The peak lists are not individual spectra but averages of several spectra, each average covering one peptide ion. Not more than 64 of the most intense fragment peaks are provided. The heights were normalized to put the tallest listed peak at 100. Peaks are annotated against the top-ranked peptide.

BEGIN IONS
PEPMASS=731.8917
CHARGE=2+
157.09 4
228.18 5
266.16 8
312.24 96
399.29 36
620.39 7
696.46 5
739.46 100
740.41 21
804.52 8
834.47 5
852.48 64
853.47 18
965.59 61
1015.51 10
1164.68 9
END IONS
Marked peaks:
* 312.24 = y2
* 739.46 = y7
* 852.48 = y8
* 965.59 = y9
* 399.29 = b4
* 157.09 = y1-H2O
* 834.47 = y8-H2O
* 696.46 = a7
* 740.41 = y7 isotope
* 853.47 = y8 isotope
ID: NGQVVLLGSAPDHR [probable, 90%]
Modifications: none | Elemental formula: C62H103N21O20 | Calculated mass: 1461.7688 Da | Cleavages seen: 5 of 13

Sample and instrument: Species: Zea mays. The data were collected using HCD fragmentation. MS2 resolution: low (0.5 m/z tolerance).